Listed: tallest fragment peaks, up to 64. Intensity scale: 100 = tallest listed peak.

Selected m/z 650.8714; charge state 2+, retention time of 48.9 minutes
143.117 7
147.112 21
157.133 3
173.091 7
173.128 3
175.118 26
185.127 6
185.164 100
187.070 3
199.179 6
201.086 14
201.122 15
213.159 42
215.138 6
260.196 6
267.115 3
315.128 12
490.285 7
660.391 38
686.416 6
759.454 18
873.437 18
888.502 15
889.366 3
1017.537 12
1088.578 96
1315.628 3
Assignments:
* 147.112 = y1 +K
* 490.285 = y4 +TLE
* 660.391 = y6 +GL
* 759.454 = y7 +V
* 888.502 = y8 +E
* 1017.537 = y9 +E
* 1088.578 = y10 +A
* 213.159 = b2 +VI
* 185.164 = a2
* 157.133 = int(IA-CO)
* 173.091 = int(AE-CO)
* 185.127 = int(IA)
* 201.086 = int(AE)
* 215.138 = int(LT)
Candidates:
1. VIAEEVGLTLEK [98%]
Precursor error: -0.3 ppm; Explained intensity: 77%; Residues the ladder does not order: V1-I2, G7-L8, T9-E11

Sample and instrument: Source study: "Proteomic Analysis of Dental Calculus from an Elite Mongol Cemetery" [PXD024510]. Experimental condition: organism: Homo sapiens; material: dental calculus (archaeological); extract: SP3 protein extraction, trypsin digest. The digest was prepared with trypsin. The data come from Q Exactive.